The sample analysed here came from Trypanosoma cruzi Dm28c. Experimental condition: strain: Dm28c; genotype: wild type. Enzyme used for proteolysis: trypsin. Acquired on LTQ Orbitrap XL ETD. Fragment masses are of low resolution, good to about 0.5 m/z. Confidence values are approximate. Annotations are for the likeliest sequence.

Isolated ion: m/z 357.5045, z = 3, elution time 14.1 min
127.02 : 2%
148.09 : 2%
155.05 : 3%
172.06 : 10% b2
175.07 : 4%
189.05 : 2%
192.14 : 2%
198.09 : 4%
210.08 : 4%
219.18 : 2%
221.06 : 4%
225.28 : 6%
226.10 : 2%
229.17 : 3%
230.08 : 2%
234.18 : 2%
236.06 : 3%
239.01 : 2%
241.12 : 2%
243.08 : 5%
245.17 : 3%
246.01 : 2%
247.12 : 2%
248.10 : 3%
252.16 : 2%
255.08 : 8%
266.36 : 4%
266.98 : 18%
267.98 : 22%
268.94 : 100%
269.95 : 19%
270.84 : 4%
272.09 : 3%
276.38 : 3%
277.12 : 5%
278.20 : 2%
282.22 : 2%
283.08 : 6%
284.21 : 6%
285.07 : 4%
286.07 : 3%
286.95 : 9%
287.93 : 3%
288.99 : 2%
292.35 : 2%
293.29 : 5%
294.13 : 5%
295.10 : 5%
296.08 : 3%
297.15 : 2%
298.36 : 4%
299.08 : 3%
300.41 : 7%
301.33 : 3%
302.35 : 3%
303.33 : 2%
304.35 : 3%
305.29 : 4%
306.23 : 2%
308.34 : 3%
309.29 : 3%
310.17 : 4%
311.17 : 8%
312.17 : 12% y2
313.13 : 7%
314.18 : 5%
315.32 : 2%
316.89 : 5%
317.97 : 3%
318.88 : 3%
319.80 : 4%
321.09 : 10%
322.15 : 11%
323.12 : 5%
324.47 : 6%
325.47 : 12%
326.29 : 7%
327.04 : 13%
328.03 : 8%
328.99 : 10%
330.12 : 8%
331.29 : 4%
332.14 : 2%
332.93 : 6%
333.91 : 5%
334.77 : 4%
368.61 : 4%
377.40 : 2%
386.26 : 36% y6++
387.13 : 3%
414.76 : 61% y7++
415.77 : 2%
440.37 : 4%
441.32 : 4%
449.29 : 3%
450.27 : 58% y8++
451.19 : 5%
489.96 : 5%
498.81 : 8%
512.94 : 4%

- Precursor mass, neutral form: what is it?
  It comes to 1069.492 Da, via (m/z − 1.00728) × 3.

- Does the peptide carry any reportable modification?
  No.

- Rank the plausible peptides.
  GNAGGQHHHR
Est. probability: 99%
Not ruled out: none

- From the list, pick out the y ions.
  y2, y6, y7 and y8.